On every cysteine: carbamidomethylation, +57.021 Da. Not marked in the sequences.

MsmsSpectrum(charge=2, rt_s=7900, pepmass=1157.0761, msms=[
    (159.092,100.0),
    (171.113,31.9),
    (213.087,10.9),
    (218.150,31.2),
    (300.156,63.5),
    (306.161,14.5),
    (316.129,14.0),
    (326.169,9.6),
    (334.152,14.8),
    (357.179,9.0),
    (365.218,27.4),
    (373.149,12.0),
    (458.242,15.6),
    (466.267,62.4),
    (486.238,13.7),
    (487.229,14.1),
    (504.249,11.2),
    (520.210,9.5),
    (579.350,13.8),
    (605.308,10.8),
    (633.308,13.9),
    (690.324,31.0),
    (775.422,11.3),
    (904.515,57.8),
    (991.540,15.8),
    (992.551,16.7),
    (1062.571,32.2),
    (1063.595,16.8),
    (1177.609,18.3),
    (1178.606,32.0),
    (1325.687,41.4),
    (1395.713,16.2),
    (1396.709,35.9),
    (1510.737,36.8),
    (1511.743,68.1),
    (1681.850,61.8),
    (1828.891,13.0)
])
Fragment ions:
m/z 218.150: y2 +AK
m/z 365.218: y3 +F
m/z 466.267: y4 +T
m/z 579.350: y5 +I
m/z 904.515: y8 +PDL
m/z 991.540: y9 +S
m/z 1062.571: y10 +A
m/z 1177.609: y11 +D
m/z 1395.713: y13 +AF
m/z 1510.737: y14 +D
m/z 171.113: b2 +LG
m/z 300.156: b3 +E
m/z 486.238: b4 +W
m/z 633.308: b5 +F
m/z 690.324: b6 +G
m/z 458.242: a4
m/z 605.308: a5
m/z 213.087: PD internal
m/z 306.161: WF-CO internal
m/z 316.129: EW internal
m/z 326.169: PDL internal
m/z 334.152: WF internal
m/z 357.179: GIDA internal
m/z 373.149: GEW internal
m/z 159.092: W immonium
m/z 992.551: y9 isotope
Candidate: LGEWFGIDAFDASPDLITFAK
Reliability: 0.99
Elemental formula: C110H157N23O32
Precursor error: +0.5 ppm
Neutral mass: 2312.138 Da
Order taken from the database: L1-G2, A9-F10, P14-L16, A20-K21

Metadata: Sample origin: Microbacterium sp. Conditions of this sample: strain: HG3. Proteins were subjected to digestion with trypsin. MS instrument: Q Exactive HF.